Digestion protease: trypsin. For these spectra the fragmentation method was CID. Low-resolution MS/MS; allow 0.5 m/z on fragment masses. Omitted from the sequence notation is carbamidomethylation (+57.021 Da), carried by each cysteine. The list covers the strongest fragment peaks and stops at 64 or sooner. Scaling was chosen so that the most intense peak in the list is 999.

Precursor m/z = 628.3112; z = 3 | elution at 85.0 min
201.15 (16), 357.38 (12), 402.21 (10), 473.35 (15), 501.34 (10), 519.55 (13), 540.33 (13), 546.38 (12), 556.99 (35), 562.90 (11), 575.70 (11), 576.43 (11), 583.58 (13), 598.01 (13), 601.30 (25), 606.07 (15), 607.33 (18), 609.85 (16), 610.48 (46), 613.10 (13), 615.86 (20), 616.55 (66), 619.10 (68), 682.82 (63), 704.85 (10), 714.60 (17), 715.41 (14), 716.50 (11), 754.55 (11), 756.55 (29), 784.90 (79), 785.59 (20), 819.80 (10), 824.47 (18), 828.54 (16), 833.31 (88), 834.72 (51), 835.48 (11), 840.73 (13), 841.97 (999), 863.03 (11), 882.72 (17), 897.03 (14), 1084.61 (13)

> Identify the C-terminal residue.
It is lysine (K).

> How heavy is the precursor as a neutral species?
1881.912 Da, i.e. (m/z − 1.00728) × 3.

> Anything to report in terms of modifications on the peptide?
Yes, the peptide bears a heavy SILAC label on K17.

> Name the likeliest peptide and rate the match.
TVNGFGIDHDILQASCK(+8) (confidence 99%)

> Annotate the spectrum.
| m/z | ion |
|---|---|
| 841.97 | y15++ |
| 833.31 | y15-H2O++ or y15-NH3++ |
| 682.82 | y12++ |
| 756.55 | y13++ |
| 601.30 | y5 |

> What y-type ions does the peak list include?
y5, y12, y13 and y15.

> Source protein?
2-isopropylmalate synthase (leuA, A6QIQ3), residues 474 to 490.